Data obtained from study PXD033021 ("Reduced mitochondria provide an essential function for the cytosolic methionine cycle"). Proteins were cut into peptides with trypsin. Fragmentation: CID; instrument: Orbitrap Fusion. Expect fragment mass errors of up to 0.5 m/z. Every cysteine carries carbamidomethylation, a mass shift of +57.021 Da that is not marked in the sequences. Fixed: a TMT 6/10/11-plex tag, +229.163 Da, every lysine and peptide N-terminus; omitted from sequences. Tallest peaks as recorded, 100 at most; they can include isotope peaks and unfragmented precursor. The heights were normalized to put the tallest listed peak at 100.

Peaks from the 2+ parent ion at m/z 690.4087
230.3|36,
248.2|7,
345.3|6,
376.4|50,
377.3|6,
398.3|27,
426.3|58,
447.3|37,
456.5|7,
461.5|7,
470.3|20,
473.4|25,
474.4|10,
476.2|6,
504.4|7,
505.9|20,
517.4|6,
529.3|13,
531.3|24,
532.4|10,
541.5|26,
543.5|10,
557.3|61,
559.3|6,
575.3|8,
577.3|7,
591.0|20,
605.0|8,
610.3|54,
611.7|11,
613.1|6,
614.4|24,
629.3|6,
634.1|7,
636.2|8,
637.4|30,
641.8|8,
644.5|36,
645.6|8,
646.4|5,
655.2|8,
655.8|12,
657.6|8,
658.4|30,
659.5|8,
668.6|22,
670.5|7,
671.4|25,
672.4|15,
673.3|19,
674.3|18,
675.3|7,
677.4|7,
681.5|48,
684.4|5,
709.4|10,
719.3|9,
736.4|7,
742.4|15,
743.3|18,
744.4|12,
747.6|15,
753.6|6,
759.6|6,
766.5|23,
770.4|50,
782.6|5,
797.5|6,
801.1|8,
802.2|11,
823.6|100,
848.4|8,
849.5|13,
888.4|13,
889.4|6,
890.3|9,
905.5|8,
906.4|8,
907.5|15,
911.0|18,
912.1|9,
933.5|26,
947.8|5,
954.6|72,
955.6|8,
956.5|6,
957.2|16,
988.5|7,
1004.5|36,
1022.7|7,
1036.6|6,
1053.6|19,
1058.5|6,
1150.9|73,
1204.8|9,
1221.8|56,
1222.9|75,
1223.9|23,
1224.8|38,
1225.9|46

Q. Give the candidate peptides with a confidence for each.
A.
1) PVMGGVYAK: very high, 99%

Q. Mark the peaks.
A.
823.6: y6
954.6: y7
557.3: b3
426.3: b2
610.3: y3
376.4: y1
770.4: b6
681.5: precursor-H2O^2
447.3: y2
1004.5: b8
398.3: a2
933.5: b7
671.4: b5
614.4: b4
766.5: y5
1053.6: y8
529.3: a3
709.4: y4
955.6: y7 isotope
905.5: a7
377.3: y1 isotope
1036.6: y8-NH3

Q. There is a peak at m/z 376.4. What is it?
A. Identity of m/z 376.4: y1 - the last residue (K), charge 1+.

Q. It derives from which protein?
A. Glutaminase A (PAPYR_4130, A0ABQ8UPV1), residues 668 to 676.

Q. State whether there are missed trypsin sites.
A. No missed sites.

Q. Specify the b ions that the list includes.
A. b2, b3, b4, b5, b6, b7 and b8.